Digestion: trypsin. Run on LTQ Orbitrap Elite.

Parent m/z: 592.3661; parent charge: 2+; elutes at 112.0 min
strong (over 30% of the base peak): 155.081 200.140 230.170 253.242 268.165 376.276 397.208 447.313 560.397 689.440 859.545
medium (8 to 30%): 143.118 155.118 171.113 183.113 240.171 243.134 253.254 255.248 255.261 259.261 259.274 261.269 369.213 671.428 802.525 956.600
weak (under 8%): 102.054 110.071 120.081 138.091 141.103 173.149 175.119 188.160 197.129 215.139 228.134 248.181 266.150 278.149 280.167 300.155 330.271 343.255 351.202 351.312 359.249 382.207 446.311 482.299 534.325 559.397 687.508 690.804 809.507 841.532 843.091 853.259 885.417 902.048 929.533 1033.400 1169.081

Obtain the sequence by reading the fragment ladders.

For the precursor at m/z 592.3661 in charge state 2+, the neutral mass is 1182.718 Da.

y series, read from the C-terminus, starting from water plus a proton (19.018):
y1 376.276: +357.258 = K(+229.16)
y2 447.313: +71.037 = A
y3 560.397: +113.084 = L/I
y4 689.440: +129.043 = E
y5 802.525: +113.085 = L/I
y6 859.545: +57.020 = G
y7 956.600: +97.055 = P
From the end of the y ladder to the whole peptide (MH+): 227.12 = maybe A + R, or L/I + N, or Q + V; order not shown

The b series is read from the N-terminus and starts from a proton (1.007):
b2 228.134: +227.127 = maybe A + R, or L/I + N, or Q + V; order not shown
b4 382.207: +154.073 = maybe G + P; order not shown

Putting the steps together: [227.127]PGLELAK[TMT6plex]. This is not a full sequence. L = Leu or Ile.

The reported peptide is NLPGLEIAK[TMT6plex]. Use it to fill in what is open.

The gap of 227.127 is NL, calculated 227.127.
Its calculated mass is 1182.718 Da, and the precursor gives 1182.718.

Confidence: confident
Peak labels:
376.276 → y1 +K[TMT6plex]
447.313 → y2 +A
560.397 → y3 +I
689.440 → y4 +E
802.525 → y5 +L
859.545 → y6 +G
956.600 → y7 +P
228.134 → b2 +NL
382.207 → b4 +PG
359.249 → y1-NH3
671.428 → y4-H2O
841.532 → y6-H2O
200.140 → a2
143.118 → GL-CO internal
155.081 → PG internal
171.113 → GL internal
215.139 → LE-CO internal
243.134 → LE internal
268.165 → LPG internal
300.155 → GLE internal
397.208 → PGLE internal
102.054 → immonium E
230.170 → intact tag